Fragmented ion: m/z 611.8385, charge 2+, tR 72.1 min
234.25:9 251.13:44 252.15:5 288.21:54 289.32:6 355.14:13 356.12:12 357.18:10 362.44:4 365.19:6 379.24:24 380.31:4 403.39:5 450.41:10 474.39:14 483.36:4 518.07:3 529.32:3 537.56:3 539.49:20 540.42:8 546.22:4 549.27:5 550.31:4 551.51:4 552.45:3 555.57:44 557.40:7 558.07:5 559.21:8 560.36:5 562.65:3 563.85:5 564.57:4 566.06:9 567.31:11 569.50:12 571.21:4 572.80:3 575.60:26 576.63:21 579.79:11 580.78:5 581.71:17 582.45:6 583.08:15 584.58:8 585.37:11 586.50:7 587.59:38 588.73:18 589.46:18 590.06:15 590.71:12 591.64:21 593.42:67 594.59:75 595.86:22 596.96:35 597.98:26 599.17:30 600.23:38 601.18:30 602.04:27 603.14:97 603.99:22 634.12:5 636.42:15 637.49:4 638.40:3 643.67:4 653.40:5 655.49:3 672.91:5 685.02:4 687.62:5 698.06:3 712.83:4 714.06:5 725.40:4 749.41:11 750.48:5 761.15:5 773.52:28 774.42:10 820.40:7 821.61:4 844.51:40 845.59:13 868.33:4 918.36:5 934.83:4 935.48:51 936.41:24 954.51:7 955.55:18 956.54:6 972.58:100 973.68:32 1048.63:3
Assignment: IHQAWLADLR
Probability: 0.99
Alternative assignments: n/a
Chemical formula: C56H87N17O14 | Monoisotopic mass: 1221.6618 Da | Mass error: +0.5 ppm | Intensity explained: 43% | Cleavages seen: 9 of 9 | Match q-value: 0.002 | Protein match: Uncharacterized protein YGR130C (YGR130C, P53278) | Measured neutral mass: 1221.662 Da
Marked peaks:
b2	251.13
y2	288.21
b3	379.24
b3+i	380.31
y3	403.39
b4	450.41
y4	474.39
y9(2+)	555.57
precursor-H2O(2+)	603.14
b5	636.42
b5+i	637.49
b6	749.41
b6+i	750.48
y6	773.52
y6+i	774.42
b7	820.40
y7	844.51
y7+i	845.59
b8	935.48
b8+i	936.41
y8-H2O	954.51
y8-NH3	955.55
y8-NH3+i	956.54
y8	972.58
y8+i	973.68
b9	1048.63

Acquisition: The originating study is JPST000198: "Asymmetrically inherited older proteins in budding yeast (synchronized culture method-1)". Taxonomy: Saccharomyces cerevisiae. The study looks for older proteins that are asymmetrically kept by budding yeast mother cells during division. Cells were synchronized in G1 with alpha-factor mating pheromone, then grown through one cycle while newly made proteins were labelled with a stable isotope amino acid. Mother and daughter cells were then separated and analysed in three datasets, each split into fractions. Recorded for this sample: material: daughter cells; treatment: alpha-factor synchronization; time: one cell cycle after G1 release; fraction: fraction 15. The peptides result from digestion with trypsin. Measurements were performed with LTQ Orbitrap as the instrument. The fragment scans are low resolution (about ±0.5 m/z).